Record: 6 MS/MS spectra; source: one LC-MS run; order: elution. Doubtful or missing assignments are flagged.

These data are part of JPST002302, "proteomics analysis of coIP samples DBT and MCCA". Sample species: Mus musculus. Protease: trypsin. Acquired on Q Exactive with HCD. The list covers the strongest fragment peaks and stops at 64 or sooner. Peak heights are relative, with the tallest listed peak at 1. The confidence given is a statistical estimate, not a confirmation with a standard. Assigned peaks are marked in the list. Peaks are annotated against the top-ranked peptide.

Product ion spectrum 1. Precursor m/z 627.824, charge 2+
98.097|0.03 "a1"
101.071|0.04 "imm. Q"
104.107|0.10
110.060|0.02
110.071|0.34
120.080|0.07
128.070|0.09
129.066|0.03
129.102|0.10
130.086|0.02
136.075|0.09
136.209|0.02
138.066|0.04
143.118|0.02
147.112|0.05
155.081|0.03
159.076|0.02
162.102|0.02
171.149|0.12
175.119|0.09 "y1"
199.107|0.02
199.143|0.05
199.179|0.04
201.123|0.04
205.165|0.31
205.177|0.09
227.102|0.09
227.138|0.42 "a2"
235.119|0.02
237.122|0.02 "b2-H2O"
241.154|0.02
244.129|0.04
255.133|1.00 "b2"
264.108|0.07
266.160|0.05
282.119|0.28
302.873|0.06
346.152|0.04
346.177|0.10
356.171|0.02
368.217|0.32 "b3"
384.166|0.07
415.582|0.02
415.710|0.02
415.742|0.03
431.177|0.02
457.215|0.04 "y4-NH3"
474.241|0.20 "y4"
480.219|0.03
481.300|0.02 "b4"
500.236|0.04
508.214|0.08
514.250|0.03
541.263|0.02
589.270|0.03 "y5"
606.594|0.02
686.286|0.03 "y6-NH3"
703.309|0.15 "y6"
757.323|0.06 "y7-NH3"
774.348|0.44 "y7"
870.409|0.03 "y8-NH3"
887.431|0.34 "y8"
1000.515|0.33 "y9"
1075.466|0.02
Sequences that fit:
1. [Delta:H(2)C(2)]-VEIIANDQGNR, probability 85%
Explained intensity: 55%
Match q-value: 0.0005

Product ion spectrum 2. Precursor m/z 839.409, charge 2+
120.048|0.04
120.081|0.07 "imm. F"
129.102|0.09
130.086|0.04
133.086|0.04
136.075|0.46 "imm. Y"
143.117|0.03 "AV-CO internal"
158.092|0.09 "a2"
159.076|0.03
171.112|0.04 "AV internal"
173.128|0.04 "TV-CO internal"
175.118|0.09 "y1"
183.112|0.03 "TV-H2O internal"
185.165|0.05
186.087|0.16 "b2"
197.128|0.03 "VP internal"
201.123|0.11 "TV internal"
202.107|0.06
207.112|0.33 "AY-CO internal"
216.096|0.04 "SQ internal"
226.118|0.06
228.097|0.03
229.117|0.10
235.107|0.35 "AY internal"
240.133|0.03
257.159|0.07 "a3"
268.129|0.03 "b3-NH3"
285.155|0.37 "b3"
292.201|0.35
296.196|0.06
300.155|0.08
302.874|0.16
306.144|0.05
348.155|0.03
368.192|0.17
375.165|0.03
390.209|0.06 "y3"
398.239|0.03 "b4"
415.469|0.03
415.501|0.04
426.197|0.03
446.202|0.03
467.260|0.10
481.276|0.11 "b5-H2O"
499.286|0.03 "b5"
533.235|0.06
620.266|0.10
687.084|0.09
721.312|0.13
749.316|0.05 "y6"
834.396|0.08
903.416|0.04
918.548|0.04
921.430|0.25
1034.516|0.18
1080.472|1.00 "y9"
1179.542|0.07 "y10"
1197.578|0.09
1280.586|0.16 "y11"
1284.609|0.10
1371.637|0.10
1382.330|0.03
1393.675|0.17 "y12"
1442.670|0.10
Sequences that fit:
1. NAVITVPAYFN[Ammonia-loss]DSQR, probability 70%

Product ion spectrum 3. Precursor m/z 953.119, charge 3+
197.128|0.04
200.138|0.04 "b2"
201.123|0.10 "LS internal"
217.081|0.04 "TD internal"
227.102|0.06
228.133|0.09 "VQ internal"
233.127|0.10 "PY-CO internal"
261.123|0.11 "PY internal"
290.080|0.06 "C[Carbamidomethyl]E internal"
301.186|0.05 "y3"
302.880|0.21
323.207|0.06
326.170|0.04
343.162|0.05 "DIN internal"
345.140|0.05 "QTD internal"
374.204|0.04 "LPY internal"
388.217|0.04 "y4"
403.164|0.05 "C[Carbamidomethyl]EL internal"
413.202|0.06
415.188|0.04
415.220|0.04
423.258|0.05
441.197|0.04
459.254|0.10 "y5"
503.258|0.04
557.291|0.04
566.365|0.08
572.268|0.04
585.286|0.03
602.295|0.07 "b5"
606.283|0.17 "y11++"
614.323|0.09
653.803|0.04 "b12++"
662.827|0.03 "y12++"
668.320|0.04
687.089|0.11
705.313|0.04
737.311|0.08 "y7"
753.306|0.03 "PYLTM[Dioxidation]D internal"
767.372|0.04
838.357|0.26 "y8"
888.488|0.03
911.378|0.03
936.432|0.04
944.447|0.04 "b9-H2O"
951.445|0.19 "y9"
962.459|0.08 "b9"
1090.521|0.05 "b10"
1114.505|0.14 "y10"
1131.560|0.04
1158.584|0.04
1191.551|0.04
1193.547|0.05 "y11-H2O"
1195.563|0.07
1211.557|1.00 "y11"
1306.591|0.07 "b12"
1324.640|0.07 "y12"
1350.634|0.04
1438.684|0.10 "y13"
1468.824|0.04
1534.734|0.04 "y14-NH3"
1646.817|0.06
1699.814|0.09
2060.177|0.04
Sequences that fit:
1. AKC[Carbamidomethyl]ELSSSVQTDINLPYLTM[Dioxidation]DASGPK, probability 85%
Molecular formula: C120H197N31O45S2
Explained intensity: 66%
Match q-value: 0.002
Protein's organism: Mus musculus

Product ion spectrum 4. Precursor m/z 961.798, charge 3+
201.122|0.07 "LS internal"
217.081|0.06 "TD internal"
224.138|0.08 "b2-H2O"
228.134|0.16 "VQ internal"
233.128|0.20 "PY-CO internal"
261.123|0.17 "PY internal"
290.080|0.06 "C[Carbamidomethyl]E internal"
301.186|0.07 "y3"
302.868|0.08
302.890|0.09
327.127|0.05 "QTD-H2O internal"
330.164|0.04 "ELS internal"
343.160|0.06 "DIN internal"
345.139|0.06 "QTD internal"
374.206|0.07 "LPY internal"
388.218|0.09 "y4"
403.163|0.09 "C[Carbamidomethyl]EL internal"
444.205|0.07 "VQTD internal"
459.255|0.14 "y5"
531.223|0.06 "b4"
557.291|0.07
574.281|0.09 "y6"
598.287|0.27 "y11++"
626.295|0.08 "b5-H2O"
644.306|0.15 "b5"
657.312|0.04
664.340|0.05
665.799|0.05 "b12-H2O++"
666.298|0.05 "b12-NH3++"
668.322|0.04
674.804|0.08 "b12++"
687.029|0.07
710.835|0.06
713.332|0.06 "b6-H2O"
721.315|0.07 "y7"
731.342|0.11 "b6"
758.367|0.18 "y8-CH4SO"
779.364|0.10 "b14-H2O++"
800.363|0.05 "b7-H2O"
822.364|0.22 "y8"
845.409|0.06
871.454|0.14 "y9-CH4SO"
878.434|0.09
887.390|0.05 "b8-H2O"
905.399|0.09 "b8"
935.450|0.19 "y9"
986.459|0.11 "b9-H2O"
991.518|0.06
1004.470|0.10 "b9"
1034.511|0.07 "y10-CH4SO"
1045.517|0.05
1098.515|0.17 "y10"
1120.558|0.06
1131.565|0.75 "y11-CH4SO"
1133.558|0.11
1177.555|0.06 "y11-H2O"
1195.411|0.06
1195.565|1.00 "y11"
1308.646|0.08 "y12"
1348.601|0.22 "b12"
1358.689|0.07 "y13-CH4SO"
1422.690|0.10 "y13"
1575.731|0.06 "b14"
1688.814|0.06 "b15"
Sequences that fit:
1. [Acetyl]-AKC[Carbamidomethyl]ELSSSVQTDINLPYLTM[Oxidation]DASGPK, probability 85%
Molecular formula: C122H199N31O45S2
Explained intensity: 87%
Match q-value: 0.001
Protein's organism: Mus musculus

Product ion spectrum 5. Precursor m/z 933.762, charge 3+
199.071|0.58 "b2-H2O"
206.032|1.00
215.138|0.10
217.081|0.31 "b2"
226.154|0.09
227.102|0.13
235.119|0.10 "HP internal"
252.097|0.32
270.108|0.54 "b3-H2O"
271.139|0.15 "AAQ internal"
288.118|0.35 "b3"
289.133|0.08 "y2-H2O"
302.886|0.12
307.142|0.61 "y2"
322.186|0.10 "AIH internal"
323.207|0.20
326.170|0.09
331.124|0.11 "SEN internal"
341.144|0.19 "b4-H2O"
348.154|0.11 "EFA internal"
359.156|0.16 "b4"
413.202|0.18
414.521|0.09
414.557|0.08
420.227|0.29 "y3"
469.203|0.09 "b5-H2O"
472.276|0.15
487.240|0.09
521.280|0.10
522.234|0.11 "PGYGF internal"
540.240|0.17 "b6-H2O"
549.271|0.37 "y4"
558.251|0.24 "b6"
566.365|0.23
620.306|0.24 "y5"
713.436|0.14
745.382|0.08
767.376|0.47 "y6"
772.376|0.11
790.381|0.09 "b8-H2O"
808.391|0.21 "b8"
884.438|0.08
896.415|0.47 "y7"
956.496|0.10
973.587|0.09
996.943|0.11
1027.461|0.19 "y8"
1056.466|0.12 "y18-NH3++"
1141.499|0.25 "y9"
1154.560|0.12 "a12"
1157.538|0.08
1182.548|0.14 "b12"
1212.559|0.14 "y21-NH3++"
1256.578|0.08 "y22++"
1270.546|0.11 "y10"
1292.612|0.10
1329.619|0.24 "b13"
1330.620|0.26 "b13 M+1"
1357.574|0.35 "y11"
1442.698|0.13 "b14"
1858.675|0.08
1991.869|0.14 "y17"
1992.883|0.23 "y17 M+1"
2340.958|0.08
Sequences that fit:
1. [Acetyl]-SSAAQAIHPGYGFLSENMEFAELC[Carbamidomethyl]K, probability 80%

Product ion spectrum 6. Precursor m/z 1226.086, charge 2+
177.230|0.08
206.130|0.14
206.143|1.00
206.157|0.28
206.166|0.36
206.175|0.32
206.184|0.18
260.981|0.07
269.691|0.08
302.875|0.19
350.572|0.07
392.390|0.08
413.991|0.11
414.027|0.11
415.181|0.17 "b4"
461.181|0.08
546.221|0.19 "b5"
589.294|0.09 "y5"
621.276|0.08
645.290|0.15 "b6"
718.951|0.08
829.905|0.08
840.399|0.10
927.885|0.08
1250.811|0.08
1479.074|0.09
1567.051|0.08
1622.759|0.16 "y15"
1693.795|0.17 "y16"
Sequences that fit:
1. [Delta:H(2)C(2)]-TASEMVLADDNFSTIVAAVEEGR, probability 35%